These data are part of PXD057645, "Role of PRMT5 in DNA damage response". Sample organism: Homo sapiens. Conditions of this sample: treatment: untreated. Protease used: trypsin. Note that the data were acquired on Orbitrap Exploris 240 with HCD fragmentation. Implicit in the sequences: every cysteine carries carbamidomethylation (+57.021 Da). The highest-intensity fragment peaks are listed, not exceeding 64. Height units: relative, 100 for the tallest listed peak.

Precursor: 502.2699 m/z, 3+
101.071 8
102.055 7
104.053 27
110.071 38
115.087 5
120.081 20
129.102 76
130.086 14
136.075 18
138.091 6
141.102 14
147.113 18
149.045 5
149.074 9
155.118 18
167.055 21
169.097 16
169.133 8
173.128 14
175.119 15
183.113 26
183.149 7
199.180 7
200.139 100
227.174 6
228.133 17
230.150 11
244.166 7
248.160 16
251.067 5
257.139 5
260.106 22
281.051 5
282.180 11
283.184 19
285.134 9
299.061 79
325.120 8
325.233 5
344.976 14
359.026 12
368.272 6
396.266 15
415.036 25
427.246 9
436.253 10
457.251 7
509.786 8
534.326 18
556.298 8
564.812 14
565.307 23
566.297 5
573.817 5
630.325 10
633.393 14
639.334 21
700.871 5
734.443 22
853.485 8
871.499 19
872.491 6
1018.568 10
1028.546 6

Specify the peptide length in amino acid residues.
Its length is 13 residues.

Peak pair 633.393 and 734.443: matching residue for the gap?
The gap amounts to 101.050; the matching residue is threonine (T) at residue mass 101.048.

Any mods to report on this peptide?
No, there is none to report.

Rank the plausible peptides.
NLMQFHTVGTKTK - 99%

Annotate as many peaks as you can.
y1 147.113 | y2 248.160 | y5 534.326 | y6 633.393 | y7 734.443 | y8 871.499 | y8 2+ 436.253 | y9 1018.568 | y9 2+ 509.786 | y10 2+ 573.817 | y11 2+ 639.334 | b2 228.133 | y1-H2O 129.102 | y1-NH3 130.086 | y2-H2O 230.150 | y8-H2O 853.485 | y8-H2O 2+ 427.246 | y10-H2O 2+ 564.812 | y10-NH3 2+ 565.307 | y11-H2O 2+ 630.325 | a2 200.139 | FH-CO internal 257.139 | MQ internal 260.106 | FH internal 285.134 | imm. Q 101.071 | imm. M 104.053 | imm. H 110.071 | imm. F 120.081

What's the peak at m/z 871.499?
mz=871.499; ion=y8; description=the last 8 residues (HTVGTKTK), charge 1+

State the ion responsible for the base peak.
The signal at m/z 200.139 is annotated a2: the first 2 residues (NL), charge 1+, minus CO.

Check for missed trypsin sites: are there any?
The chain stayed uncut after K11, which makes 1.

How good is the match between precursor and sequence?
The m/z calculates to 502.2695, so the error is +0.7 ppm.